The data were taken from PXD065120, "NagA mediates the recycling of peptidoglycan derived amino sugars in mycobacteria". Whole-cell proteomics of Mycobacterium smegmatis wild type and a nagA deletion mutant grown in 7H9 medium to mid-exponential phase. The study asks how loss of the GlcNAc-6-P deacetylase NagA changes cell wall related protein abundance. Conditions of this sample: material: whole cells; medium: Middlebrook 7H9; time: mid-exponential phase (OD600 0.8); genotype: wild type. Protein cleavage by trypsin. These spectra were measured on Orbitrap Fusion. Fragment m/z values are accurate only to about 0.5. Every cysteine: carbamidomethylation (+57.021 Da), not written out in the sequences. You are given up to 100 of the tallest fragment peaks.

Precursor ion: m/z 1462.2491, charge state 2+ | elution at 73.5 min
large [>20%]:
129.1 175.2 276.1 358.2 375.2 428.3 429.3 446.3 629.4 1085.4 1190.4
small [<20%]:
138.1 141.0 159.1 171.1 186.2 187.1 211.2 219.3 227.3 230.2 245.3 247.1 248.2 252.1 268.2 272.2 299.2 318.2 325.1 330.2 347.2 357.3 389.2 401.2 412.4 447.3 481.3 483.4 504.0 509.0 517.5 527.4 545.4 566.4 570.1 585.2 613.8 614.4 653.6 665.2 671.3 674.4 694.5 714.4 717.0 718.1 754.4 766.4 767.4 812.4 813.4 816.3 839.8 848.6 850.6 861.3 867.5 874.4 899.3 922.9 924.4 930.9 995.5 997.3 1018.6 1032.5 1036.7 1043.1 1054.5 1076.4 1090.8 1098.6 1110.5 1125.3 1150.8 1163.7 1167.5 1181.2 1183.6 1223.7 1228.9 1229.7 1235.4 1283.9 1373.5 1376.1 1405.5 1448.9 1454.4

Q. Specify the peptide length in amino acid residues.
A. Residues: 29.

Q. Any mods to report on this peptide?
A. No, none to report.

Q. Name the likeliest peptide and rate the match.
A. QFVAVPLGSGATVEGQVTGEETHGGVQLR, 0.99

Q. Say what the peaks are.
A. y24++ (1190.4), b4 (446.3), b4-NH3 (429.3), b3-NH3 (358.2), y6 (629.4), b2 (276.1), y22++ (1085.4), b4-H2O (428.3), b3 (375.2), y1 (175.2), y7 (766.4), a5 (517.5), b5 (545.4), b4 isotope (447.3), b3-H2O (357.3), b5-H2O (527.4), a3 (347.2), b8 (812.4), a6 (614.4), y8 (867.5)

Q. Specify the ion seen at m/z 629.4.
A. The ion y6 gives the peak at m/z 629.4; it corresponds to the last 6 residues (GGVQLR), charge 1+.

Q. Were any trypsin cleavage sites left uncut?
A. Zero missed sites.

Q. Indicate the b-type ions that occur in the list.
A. b2, b3, b4, b5 and b8.

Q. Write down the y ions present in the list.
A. y1, y6, y7, y8, y22 and y24.